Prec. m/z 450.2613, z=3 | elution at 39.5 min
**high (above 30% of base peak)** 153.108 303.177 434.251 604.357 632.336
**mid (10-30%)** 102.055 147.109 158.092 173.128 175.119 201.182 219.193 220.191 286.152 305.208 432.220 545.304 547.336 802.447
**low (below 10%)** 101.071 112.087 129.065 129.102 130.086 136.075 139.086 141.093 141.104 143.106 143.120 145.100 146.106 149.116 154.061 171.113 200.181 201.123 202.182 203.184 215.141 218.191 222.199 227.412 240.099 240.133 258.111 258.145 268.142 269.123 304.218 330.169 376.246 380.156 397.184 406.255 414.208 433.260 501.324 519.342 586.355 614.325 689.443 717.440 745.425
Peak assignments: 175.119 -> y1, 303.177 -> y2, 432.220 -> y3, 545.304 -> y4, 632.336 -> y5, 745.425 -> y6, 802.447 -> y7, 434.251 -> b1, 547.336 -> b2, 604.357 -> b3, 717.440 -> b4, 158.092 -> y1-NH3, 286.152 -> y2-NH3, 414.208 -> y3-H2O, 614.325 -> y5-H2O, 586.355 -> b3-H2O, 406.255 -> a1, 519.342 -> a2, 171.113 -> int. LG, 173.128 -> int. LS-CO, 201.123 -> int. LS, 240.133 -> int. GLS-H2O, 258.145 -> int. GLS, 101.071 -> imm(Q), 102.055 -> imm(E), 112.087 -> imm(R-NH3)
Peptide call: [+304.2054]-ELGLSLEQR
Est. probability: 99%
Elemental formula: C51[13C]7H101N16[15N]O19; Mass error: -3.3 ppm; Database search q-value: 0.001; Protein: Histone PARylation factor 1 (HPF1, A0A452E7L7); Protein positions: 198-206

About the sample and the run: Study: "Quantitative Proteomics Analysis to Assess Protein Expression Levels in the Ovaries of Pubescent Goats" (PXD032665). Organism of origin: Capra hircus. Experimental condition: strain: Anhui white goat; material: ovary; itraq mix: prepubertal and pubertal ovaries. Protein cleavage by trypsin. Spectra from Q Exactive HF.